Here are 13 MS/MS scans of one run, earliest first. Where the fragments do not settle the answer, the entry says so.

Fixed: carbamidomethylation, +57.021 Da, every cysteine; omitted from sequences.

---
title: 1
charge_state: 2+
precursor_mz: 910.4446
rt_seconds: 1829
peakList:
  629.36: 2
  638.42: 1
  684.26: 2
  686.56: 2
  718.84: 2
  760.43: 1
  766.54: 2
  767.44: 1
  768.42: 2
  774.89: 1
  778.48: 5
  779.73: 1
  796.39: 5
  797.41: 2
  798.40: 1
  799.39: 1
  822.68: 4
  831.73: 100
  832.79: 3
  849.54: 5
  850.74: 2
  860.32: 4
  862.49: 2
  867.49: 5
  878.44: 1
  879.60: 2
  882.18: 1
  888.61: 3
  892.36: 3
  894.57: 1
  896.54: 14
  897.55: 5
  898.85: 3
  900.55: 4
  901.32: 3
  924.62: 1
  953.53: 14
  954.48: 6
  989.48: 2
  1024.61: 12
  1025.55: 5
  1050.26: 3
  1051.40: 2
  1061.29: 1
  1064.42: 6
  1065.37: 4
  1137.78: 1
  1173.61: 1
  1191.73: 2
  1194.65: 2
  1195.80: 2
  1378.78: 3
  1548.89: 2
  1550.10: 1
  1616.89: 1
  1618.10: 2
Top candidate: TGP[Oxidation]P[Oxidation]GPSGIAGPP[Oxidation]GP[Oxidation]P[Oxidation]GAAGK (70%)
Peak identities:
- y7, 629.36
- b9-H2O, 778.48
- b9, 796.39
- b9 M+1, 797.41
- y19++, 831.73
- b10-H2O, 849.54
- b10-H2O M+1, 850.74
- b10, 867.49
- y10-NH3, 879.60
- y10, 896.54
- y10 M+1, 897.55
- y11, 953.53
- y11 M+1, 954.48
- y12, 1024.61
- y12 M+1, 1025.55
- y16, 1378.78

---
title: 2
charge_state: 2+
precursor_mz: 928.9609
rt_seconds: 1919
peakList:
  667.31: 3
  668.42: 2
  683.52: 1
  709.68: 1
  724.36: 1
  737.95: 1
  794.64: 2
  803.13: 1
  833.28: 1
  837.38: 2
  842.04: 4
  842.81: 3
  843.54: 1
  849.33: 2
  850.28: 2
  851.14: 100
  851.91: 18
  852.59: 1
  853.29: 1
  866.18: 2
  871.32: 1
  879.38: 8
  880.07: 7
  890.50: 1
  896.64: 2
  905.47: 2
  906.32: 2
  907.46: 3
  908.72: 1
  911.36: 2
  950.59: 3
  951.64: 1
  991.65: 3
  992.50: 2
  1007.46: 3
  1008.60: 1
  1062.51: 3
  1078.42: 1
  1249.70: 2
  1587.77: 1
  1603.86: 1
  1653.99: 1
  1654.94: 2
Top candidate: VGPP[Oxidation]GPSGNAGP[Oxidation]P[Oxidation]GPP[Oxidation]GPVGK (30%); else VGP[Oxidation]P[Oxidation]GPSGNAGPP[Oxidation]GPP[Oxidation]GPVGK (15%); else VGP[Oxidation]PGPSGNAGP[Oxidation]P[Oxidation]GPP[Oxidation]GPVGK (10%)
Localization is not certain.
Peak identities for the first candidate:
- y7, 667.31
- y19-H2O++, 842.04
- b10, 850.28
- y19++, 851.14
- b11, 907.46
- y10, 950.59
- y10 M+1, 951.64
- y11, 1007.46
- y11 M+1, 1008.60

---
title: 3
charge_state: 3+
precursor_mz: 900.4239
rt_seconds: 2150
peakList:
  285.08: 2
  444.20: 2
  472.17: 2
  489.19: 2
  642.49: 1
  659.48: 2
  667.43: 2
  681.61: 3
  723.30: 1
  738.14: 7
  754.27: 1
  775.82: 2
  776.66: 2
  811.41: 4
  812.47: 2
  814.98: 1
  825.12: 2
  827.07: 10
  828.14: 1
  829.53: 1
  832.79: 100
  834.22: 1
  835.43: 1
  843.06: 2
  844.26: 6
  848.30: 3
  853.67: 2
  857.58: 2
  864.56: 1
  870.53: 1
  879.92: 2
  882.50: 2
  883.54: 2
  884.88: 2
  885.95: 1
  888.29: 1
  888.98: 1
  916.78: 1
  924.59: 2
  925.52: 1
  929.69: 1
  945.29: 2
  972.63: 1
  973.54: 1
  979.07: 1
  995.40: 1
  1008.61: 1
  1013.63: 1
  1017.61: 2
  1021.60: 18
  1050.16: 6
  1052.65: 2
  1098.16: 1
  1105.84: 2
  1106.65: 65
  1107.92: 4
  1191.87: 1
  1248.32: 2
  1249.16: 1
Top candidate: GFP[Oxidation]GNP[Oxidation]GPP[Oxidation]GSP[Oxidation]GAAGHQGAIGSP[Oxidation]GPAGPR (30%)
Peak identities:
- y7, 667.43
- y9, 811.41
- y9 M+1, 812.47
- y28+++, 832.79
- b21++, 945.29
- y12, 1052.65

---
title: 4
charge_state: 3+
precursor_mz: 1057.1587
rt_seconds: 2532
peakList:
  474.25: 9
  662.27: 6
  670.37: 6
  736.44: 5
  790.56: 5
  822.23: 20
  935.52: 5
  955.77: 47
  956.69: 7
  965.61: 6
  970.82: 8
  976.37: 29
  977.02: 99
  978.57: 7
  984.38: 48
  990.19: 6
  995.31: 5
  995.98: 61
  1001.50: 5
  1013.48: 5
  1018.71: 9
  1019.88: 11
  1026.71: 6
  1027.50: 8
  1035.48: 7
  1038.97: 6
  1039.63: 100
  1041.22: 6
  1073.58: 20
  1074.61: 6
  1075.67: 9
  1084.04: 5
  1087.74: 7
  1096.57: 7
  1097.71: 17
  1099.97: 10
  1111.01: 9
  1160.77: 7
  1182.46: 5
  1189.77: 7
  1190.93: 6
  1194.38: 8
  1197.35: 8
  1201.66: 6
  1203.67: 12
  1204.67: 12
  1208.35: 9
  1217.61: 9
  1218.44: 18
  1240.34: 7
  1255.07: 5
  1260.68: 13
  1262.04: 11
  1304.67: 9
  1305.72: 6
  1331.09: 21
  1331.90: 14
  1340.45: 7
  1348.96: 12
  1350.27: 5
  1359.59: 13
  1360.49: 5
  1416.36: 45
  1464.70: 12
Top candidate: GGAGP[Oxidation]PGPEGGKGPAGPP[Oxidation]GPP[Oxidation]GASGSP[Oxidation]GLQGMP[Oxidation]GER (20%); else GGAGPP[Oxidation]GPEGGKGPAGP[Oxidation]PGPP[Oxidation]GASGSP[Oxidation]GLQGMP[Oxidation]GER (20%)
Localization is not certain.
Peak identities for the first candidate:
- y4, 474.25
- y6, 662.27
- b9, 736.44
- y7, 790.56
- y17++, 822.23
- y20++, 955.77
- b24++, 977.02
- b12, 978.57
- y21++, 984.38
- y22++, 1019.88
- b13, 1035.48
- y10, 1073.58
- y10 M+1, 1074.61
- b15, 1203.67
- y12, 1217.61
- b16, 1260.68
- y13, 1304.67
- y13 M+1, 1305.72
- y29++, 1331.09
- b32++, 1348.96
- y30-H2O++, 1350.27
- y30++, 1359.59

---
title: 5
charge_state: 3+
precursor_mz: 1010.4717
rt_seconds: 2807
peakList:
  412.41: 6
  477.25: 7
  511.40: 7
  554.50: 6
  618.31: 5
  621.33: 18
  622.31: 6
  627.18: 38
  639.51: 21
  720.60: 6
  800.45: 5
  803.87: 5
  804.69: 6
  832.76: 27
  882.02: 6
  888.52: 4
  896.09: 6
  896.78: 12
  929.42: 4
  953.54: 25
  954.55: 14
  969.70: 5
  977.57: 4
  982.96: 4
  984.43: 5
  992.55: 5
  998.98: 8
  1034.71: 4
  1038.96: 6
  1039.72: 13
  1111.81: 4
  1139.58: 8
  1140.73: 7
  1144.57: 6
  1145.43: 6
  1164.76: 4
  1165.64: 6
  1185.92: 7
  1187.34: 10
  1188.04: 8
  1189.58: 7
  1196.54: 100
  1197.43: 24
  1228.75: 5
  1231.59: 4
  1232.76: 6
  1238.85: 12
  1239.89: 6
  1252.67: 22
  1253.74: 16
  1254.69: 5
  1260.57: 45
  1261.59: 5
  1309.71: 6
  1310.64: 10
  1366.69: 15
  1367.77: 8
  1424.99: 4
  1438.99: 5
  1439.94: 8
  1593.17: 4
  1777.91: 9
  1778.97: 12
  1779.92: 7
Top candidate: GP[Oxidation]P[Oxidation]GAVGAP[Oxidation]GPQGFQGPAGEP[Oxidation]GEP[Oxidation]GQTGPAGPR (35%)
Peak identities:
- y10++, 477.25
- b6, 511.40
- y6, 554.50
- b8-H2O, 621.33
- b8-H2O M+1, 622.31
- y13++, 627.18
- b8, 639.51
- y17++, 803.87
- y18++, 832.76
- b11-H2O, 888.52
- y19++, 896.78
- y10, 953.54
- y10 M+1, 954.55
- b12, 1034.71
- b23++, 1038.96
- y12, 1139.58
- y12 M+1, 1140.73
- y25-H2O++, 1187.34
- b26++, 1188.04
- y25++, 1196.54
- y26++, 1231.59
- b27++, 1238.85
- y13, 1252.67
- y13 M+1, 1253.74
- y27++, 1260.57
- y28++, 1309.71
- b15, 1366.69
- b15 M+1, 1367.77
- b20, 1777.91
- b20 M+1, 1778.97

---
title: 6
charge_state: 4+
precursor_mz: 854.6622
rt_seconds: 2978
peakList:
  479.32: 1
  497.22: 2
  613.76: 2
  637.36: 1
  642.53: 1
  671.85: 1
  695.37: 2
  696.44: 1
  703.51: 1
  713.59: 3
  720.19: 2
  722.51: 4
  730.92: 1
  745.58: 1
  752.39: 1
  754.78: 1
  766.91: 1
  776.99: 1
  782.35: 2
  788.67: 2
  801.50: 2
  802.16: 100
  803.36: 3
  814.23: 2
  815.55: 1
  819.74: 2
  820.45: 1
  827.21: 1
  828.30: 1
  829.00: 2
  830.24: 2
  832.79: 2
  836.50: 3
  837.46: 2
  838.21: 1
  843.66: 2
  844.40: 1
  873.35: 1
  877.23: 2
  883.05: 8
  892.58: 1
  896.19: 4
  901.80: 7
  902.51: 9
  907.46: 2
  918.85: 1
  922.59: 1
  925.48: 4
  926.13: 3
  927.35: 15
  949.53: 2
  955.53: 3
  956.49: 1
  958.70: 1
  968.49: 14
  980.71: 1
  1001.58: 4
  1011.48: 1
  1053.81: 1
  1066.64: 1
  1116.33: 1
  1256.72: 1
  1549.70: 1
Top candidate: no reliable match

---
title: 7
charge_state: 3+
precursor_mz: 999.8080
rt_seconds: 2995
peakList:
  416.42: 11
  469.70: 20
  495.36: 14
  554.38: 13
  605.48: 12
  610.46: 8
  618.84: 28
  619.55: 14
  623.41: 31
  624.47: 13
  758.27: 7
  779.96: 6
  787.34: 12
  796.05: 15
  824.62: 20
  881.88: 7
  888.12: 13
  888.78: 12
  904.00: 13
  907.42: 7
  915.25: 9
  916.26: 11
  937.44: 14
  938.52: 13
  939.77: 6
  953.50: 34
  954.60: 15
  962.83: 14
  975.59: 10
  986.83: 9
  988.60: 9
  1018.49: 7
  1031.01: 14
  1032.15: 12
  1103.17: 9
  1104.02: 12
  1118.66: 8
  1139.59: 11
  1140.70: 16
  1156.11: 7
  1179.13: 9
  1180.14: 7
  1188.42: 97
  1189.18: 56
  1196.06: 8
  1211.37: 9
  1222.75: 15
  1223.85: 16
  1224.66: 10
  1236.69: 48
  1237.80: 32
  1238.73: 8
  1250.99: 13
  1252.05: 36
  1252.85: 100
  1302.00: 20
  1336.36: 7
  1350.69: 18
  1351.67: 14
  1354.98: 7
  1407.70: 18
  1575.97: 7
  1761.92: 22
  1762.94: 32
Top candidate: unknown

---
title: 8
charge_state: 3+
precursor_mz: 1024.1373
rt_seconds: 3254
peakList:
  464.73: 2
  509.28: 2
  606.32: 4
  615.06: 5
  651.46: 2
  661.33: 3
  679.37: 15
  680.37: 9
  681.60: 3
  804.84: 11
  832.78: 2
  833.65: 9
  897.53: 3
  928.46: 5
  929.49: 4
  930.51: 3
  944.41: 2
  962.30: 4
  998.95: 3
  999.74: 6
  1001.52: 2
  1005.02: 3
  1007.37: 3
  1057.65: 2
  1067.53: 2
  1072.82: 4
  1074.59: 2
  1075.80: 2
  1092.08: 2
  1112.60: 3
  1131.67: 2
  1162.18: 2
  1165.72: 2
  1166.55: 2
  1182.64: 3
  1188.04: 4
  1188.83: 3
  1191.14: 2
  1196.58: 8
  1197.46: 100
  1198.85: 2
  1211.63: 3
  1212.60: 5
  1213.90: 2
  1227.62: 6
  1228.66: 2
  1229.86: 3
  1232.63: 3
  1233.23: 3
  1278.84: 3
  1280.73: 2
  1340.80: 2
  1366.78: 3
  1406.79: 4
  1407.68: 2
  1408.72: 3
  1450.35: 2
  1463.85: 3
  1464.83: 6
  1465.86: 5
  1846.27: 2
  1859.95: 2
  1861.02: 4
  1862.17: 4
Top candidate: GLP[Oxidation]GPP[Oxidation]GAPGP[Oxidation]QGFQGPP[Oxidation]GEPGEP[Oxidation]GGSGPMGPR (25%); else GLP[Oxidation]GPP[Oxidation]GAP[Oxidation]GPQGFQGP[Oxidation]PGEPGEP[Oxidation]GGSGPMGPR (10%)
Localization is not certain.
Peak identities for the first candidate:
- y13++, 606.32
- b8-H2O, 661.33
- b8, 679.37
- b8 M+1, 680.37
- y17++, 804.84
- b12, 1074.59
- b13, 1131.67
- y25++, 1196.58
- y13, 1211.63
- b14, 1278.84
- b15, 1406.79
- b15 M+1, 1407.68
- b16, 1463.85
- b20, 1859.95

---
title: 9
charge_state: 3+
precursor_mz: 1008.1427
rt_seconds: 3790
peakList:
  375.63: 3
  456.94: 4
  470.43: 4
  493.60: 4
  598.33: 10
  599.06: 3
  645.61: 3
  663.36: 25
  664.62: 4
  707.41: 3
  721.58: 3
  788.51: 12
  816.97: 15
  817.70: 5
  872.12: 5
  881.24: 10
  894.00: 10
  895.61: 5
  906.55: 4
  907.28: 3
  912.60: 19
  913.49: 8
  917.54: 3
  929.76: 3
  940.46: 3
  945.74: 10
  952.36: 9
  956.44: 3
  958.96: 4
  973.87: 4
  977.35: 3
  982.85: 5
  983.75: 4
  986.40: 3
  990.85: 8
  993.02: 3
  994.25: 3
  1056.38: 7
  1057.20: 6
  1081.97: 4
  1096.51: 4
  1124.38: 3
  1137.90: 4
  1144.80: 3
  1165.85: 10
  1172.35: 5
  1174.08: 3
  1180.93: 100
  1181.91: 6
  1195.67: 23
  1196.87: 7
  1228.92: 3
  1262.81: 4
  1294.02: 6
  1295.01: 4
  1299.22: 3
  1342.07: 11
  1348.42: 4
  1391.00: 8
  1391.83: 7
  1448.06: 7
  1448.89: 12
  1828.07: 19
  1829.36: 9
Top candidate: GLP[Oxidation]GPPGAP[Oxidation]GPQGFQGPPGEPGEPGGSGPMGPR (20%); else GLPGPP[Oxidation]GAP[Oxidation]GPQGFQGPPGEPGEPGGSGPMGPR (15%)
Localization is not certain.
Peak identities for the first candidate:
- y13++, 598.33
- b8-H2O, 645.61
- b8, 663.36
- y17++, 788.51
- y18++, 816.97
- y19-H2O++, 872.12
- y19++, 881.24
- y10-NH3, 895.61
- y10, 912.60
- y10 M+1, 913.49
- y20-H2O++, 945.74
- b23++, 1056.38
- y25++, 1180.93
- y13, 1195.67
- y13 M+1, 1196.87
- b14, 1262.81
- y29++, 1342.07
- b15, 1391.00
- b15 M+1, 1391.83
- b20, 1828.07

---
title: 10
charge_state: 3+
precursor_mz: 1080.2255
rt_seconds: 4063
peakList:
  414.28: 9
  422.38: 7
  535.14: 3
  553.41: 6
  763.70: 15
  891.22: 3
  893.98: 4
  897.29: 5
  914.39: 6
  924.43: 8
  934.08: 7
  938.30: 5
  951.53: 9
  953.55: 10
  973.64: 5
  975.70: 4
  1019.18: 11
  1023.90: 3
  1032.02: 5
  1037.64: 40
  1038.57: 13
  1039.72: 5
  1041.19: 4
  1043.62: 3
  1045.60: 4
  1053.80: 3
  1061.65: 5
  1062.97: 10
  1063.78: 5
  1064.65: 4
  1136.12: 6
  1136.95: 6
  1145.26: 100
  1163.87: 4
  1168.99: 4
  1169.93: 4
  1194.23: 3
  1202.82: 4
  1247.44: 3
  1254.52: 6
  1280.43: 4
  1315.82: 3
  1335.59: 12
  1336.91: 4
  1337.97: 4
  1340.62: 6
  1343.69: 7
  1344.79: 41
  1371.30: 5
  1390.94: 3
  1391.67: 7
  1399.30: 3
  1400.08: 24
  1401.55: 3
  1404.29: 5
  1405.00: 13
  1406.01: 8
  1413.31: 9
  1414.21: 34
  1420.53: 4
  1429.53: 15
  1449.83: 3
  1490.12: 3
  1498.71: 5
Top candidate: EGPVGLP[Oxidation]GIDGRP[Oxidation]GPIGPAGPRGEAGNIGFP[Oxidation]GPK (30%)
Peak identities:
- y4, 414.28
- b6, 553.41
- y24+++, 763.70
- b10, 951.53
- y10, 973.64
- y33+++, 1037.64
- y13, 1315.82
- y28++, 1343.69
- y29++, 1400.08
- b30++, 1413.31

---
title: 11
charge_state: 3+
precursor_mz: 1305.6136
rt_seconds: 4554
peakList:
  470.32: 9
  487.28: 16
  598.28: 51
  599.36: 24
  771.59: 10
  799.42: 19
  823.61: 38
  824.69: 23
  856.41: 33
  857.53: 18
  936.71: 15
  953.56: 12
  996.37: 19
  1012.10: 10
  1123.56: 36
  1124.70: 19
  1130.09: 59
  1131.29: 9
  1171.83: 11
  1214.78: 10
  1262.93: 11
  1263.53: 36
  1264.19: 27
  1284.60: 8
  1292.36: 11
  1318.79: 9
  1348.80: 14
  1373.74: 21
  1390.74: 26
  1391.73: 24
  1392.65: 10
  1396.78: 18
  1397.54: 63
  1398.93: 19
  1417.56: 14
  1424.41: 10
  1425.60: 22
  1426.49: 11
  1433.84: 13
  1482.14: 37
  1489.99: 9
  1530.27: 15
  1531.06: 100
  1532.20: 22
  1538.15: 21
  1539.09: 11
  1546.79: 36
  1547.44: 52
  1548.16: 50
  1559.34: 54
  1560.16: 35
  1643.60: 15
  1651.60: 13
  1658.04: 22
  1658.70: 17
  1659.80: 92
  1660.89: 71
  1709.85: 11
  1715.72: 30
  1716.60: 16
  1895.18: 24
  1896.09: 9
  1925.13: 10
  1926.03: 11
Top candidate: no peptide assigned

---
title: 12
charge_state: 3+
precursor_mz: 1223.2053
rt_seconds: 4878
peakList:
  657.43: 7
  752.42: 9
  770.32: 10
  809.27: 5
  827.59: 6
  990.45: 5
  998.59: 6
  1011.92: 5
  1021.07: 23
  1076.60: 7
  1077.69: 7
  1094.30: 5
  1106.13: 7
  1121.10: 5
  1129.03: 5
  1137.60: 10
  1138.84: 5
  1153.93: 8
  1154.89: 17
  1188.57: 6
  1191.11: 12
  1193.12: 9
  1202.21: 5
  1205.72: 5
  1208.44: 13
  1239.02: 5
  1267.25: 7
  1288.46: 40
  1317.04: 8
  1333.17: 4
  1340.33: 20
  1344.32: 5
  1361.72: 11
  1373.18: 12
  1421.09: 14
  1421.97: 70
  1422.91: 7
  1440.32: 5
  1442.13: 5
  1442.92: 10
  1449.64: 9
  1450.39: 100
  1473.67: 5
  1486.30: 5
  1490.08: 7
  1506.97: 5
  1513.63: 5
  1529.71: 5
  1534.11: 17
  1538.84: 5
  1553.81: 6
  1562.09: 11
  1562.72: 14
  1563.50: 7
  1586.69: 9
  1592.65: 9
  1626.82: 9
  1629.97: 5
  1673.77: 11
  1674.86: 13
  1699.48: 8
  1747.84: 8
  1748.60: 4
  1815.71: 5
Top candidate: GSQGSQGPAGPP[Oxidation]GPP[Oxidation]GPP[Oxidation]GPP[Oxidation]GVSGGGYDFGFEGDFYR (25%)
Peak identities:
- y5, 657.43
- b9-H2O, 752.42
- b9, 770.32
- b10, 827.59
- y8, 990.45
- b13-H2O, 1076.60
- y9, 1137.60
- y22++, 1153.93
- b28++, 1208.44
- y24++, 1239.02
- b16, 1361.72
- y28++, 1421.09
- y29++, 1449.64
- y13, 1529.71
- y31++, 1534.11
- y32++, 1562.09
- y14, 1586.69
- b35++, 1592.65
- y15, 1673.77
- y15 M+1, 1674.86

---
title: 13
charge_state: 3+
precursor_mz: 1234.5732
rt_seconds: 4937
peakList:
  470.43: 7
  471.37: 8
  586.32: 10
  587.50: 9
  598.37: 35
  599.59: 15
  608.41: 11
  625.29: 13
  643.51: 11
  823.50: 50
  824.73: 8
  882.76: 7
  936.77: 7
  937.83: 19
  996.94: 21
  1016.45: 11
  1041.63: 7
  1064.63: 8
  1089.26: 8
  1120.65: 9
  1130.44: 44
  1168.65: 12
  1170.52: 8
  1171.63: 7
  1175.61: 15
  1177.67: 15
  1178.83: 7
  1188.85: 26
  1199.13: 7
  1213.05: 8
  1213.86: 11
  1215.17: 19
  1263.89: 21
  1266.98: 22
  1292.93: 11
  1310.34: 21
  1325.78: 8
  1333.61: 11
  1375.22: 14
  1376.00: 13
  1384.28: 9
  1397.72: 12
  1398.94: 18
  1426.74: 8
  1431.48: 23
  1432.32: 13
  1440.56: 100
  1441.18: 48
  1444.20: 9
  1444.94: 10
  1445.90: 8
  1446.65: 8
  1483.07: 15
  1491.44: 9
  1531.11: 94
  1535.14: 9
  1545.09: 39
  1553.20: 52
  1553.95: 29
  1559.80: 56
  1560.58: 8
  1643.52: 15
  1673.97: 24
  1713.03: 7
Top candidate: TGDSGPAGP[Oxidation]P[Oxidation]GPPGPP[Oxidation]GPP[Oxidation]GPPSGGYDFSFLPQPPQEK (15%); else TGDSGPAGPP[Oxidation]GPP[Oxidation]GPP[Oxidation]GPPGP[Oxidation]PSGGYDFSFLPQPPQEK (15%)
Localization is not certain.
Peak identities for the first candidate:
- b7, 586.32
- y5, 598.37
- b8-H2O, 625.29
- b8, 643.51
- y7, 823.50
- y8, 936.77
- b23++, 996.94
- b13 or y21-H2O++, 1120.65
- y10, 1170.52
- y10 M+1, 1171.63
- b14, 1177.67
- b14 M+1, 1178.83
- b28++, 1266.98
- b29++, 1310.34
- b17-H2O, 1426.74
- b31-H2O++, 1431.48
- b31++, 1440.56
- b33++, 1553.20

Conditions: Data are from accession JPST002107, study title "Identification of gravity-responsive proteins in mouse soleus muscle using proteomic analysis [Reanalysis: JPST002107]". Sample species: Mus musculus. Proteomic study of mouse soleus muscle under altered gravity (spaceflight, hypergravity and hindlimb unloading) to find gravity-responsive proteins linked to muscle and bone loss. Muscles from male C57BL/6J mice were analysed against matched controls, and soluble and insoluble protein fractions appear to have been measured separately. The sample: strain: C57BL/6J; material: soleus muscle; treatment: hypergravity. The digesting enzyme was trypsin. The spectra were recorded on LTQ Orbitrap Elite. Expect fragment mass errors of up to 0.5 m/z.